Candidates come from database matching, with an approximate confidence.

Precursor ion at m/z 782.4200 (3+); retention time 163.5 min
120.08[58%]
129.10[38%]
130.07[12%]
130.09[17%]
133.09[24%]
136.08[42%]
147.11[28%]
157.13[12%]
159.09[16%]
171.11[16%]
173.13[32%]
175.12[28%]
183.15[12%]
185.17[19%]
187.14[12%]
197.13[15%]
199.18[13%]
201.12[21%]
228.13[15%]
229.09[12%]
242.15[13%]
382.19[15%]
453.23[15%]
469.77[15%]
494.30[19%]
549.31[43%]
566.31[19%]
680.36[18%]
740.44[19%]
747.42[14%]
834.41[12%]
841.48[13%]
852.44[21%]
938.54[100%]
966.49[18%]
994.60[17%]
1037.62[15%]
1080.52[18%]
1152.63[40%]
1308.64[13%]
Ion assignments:
- 147.11: y1 +K
- 494.30: y4 +SFL
- 740.44: y6 +FV
- 841.48: y7 +T
- 938.54: y8 +P
- 469.77: y8²⁺
- 1037.62: y9 +V
- 1152.63: y10 +D
- 747.42: y13²⁺ +NNL
- 382.19: b3 +MLH
- 453.23: b4 +A
- 566.31: b5 +L
- 680.36: b6 +N
- 852.44: b8 +TA
- 966.49: b9 +N
- 1080.52: b10 +N
- 1308.64: b12 +LD
- 129.10: y1-H2O
- 130.09: y1-NH3
- 197.13: int VP
- 228.13: int LN
- 229.09: int NN
- 120.08: imm. F
Match: MLHALNTANNLDVPTFVSFLK
How sure: strong
Calculated mass: 2344.2249 Da | Precursor error: +5.6 ppm | Share of listed intensity explained: 62% | Protein match: GRB10-interacting GYF protein 2 (GIGYF2, Q6Y7W6) | Taxon: Homo sapiens | Measured neutral mass: 2344.238 Da | Order not fixed by the main ion series: M1-H3, T7-A8, F16-V17, S18-L20

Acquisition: Sampled organism(s): Homo sapiens. Sample details: run type: fraction series; strain: HEK293; material: cells; dose: 250 µg peptide; fraction: 06. Spectra were acquired by HCD fragmentation.